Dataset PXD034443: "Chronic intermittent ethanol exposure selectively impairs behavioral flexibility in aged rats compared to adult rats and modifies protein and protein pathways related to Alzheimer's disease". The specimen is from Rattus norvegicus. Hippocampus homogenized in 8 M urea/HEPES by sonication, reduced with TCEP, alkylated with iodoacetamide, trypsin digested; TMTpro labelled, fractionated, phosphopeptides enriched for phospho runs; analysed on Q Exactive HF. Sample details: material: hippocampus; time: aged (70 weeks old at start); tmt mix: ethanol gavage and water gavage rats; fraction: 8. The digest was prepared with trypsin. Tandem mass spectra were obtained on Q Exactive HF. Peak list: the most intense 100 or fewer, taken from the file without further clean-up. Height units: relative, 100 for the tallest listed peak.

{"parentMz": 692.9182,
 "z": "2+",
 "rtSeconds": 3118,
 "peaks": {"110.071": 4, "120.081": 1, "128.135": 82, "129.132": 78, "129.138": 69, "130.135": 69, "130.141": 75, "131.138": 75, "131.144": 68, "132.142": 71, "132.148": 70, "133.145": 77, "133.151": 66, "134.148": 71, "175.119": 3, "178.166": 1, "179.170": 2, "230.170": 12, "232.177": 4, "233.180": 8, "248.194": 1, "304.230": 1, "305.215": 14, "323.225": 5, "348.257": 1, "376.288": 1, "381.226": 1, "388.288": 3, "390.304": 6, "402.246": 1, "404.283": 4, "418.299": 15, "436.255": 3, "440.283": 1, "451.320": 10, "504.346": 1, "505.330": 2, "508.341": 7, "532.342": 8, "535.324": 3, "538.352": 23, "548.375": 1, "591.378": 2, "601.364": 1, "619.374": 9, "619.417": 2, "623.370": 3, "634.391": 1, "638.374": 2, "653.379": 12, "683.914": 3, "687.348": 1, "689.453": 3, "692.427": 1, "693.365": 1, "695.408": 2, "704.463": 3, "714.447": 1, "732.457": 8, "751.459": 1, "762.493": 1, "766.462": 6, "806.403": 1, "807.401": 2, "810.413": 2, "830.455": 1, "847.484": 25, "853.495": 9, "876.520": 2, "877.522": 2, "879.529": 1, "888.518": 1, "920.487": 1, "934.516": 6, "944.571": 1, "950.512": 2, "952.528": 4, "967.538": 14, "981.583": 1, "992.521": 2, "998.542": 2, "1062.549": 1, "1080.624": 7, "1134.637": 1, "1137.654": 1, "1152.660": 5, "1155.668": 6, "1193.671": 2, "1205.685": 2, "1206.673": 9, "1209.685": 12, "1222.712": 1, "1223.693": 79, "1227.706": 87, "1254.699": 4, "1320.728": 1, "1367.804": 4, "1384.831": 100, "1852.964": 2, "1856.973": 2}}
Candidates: {"[TMTpro]-LNSLDSK[TMTpro]": 0.99}
Monoisotopic mass: 1383.8219 Da | Error: -0.0 ppm | Matched intensity: 77% | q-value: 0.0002
Fragment assignments:
451.320 y1+
538.352 y2+
653.379 y3+
766.462 y4+
853.495 y5+
967.538 y6+
418.299 b1+
532.342 b2+
619.374 b3+
732.457 b4+
847.484 b5+
934.516 b6+
950.512 y6-NH3+
601.364 b3-H2O+
714.447 b4-H2O+
830.455 b5-NH3+
390.304 a1+
504.346 a2+
591.378 a3+
704.463 a4+
683.914 precursor-H2O++
1384.831 precursor+
305.215 tag ion
128.135 reporter ion
129.132 reporter ion
129.138 reporter ion
130.135 reporter ion
130.141 reporter ion
131.138 reporter ion
131.144 reporter ion
132.142 reporter ion
132.148 reporter ion
133.145 reporter ion
133.151 reporter ion
134.148 reporter ion